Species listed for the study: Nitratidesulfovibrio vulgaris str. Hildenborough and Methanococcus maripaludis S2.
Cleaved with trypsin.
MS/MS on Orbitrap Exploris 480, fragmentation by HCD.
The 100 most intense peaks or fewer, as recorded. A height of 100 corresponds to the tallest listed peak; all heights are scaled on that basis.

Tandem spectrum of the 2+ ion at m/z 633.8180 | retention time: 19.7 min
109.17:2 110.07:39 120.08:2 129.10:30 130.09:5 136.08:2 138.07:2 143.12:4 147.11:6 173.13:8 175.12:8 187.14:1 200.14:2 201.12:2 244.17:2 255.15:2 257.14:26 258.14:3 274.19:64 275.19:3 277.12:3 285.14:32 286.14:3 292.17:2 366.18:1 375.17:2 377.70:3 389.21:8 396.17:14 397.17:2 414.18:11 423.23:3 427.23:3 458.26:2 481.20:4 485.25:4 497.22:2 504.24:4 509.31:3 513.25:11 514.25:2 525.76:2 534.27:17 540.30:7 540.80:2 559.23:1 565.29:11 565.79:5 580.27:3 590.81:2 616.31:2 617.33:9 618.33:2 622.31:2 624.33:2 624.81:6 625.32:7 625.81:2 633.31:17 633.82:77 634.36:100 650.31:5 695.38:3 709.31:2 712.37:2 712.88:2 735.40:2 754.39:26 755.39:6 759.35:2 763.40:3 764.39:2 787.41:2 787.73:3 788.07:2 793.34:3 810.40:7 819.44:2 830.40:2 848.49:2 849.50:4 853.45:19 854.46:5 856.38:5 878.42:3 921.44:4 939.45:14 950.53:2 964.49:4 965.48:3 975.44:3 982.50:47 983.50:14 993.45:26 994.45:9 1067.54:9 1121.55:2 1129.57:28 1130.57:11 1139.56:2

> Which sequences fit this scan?
#1 HFEVHLDDVR | firm, 99%

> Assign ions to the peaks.
110.07 → imm. H
120.08 → imm. F
175.12 → y1
257.14 → a2
258.14 → a2+i
274.19 → y2
275.19 → y2+i
277.12 → internal FE
285.14 → b2
286.14 → b2+i
366.18 → internal EVH
377.70 → y6(2+)
389.21 → y3
396.17 → b3-H2O
397.17 → b3-H2O+i
414.18 → b3
427.23 → y7(2+)
481.20 → internal HLDD
485.25 → a4
497.22 → b8(2+)
504.24 → y4
513.25 → b4
514.25 → b4+i
565.29 → y9(2+)
565.79 → y9(2+)+i
617.33 → y5
618.33 → y5+i
622.31 → a5
624.81 → p-H2O(2+)
633.82 → p(2+)
650.31 → b5
754.39 → y6
755.39 → y6+i
853.45 → y7
854.46 → y7+i
878.42 → b7
964.49 → y8-H2O
965.48 → y8-NH3
975.44 → b8-H2O
982.50 → y8
983.50 → y8+i
993.45 → b8
994.45 → b8+i
1129.57 → y9
1130.57 → y9+i

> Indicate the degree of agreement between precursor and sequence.
m/z (calc) = 633.8149; error = +4.9 ppm.

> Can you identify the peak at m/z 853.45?
At m/z 853.45 the ion is y7, which denotes the last 7 residues (VHLDDVR), charge 1+.

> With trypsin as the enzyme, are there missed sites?
No missed sites.